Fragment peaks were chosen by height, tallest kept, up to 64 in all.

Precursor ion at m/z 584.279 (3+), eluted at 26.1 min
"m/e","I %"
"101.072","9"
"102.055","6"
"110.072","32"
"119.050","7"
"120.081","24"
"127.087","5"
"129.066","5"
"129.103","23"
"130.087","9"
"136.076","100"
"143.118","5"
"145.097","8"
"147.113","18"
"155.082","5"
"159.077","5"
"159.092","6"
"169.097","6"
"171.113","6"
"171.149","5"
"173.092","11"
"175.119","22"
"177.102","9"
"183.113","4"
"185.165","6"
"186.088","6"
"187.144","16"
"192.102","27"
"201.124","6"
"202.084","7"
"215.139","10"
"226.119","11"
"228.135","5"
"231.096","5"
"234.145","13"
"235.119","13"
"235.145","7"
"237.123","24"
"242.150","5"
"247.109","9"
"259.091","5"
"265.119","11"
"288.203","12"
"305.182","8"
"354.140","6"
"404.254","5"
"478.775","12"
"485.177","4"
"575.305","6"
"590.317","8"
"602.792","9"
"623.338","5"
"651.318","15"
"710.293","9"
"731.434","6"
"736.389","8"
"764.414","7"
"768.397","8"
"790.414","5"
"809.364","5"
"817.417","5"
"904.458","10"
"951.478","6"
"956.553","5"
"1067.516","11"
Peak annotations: 136.08 [Imm-Y] | 110.07 [Imm-H] | 237.12 [a2] | 129.10 [y1-18] | 147.11 [y1] | 651.32 [y11^2+] | 234.15 [y2] | 235.12 [int. PH] | 173.09 [int. TA] | 1067.52 [y9] | 265.12 [b2] | 904.46 [y8] | 130.09 [y1-17] | 247.11 [b2-18] | 602.79 [y10^2+] | 101.07 [Imm-Q] | 145.10 [int. TA-28] | 305.18 [y3] | 590.32 [y6] | 186.09 [int. AN] | 159.09 [Imm-W] | 102.06 [Imm-E] | 171.11 [int. VA] | 143.12 [int. VA-28] | 159.08 [int. AS] | 155.08 [int. TA-18] | 404.25 [y4]
Top candidate: YTANPHYWQGEVASK, 0.99
Modifications: none; Formula: C80H111N21O24; Calculated mass: 1749.8111 Da; Share of listed intensity explained: 56%; Cleavages seen: 10 of 14; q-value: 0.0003; Precursor neutral mass: 1749.815 Da; Residues whose order the peaks leave open: Y1-T2, A3-N4, W8-Q9, G10-E11

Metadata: The protein sample was treated with trypsin for digestion. Measured on Q Exactive.